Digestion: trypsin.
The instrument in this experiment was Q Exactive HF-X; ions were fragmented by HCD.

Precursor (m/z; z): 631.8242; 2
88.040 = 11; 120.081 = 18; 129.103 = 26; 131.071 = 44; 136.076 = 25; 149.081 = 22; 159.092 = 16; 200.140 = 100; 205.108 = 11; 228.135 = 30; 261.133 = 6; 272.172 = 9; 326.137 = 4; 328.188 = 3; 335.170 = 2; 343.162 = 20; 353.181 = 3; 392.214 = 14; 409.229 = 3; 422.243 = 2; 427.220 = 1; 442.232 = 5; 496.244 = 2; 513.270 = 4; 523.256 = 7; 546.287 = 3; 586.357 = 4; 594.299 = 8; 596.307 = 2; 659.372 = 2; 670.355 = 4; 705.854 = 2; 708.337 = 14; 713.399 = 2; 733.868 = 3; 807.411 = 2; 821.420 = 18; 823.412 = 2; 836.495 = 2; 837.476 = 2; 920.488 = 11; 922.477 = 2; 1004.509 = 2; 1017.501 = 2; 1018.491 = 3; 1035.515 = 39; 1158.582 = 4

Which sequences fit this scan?
NIDVLNAMTGSK - almost certain

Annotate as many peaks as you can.
88.04 Imm-D, 129.10 y1-H2O+, 200.14 a2+, 228.14 b2+, 326.14 b3-NH3+, 328.19 internal IDV, 343.16 b3+, 392.21 y4+, 442.23 b4+, 523.26 y5+, 708.34 y7+, 821.42 y8+, 920.49 y9+, 1017.50 y10-H2O+, 1018.49 y10-NH3+, 1035.52 y10+

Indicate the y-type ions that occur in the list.
y4, y5, y7, y8, y9 and y10.

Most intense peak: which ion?
At m/z 200.140: a2+, corresponding to the first 2 residues (NI), charge 1+, minus CO.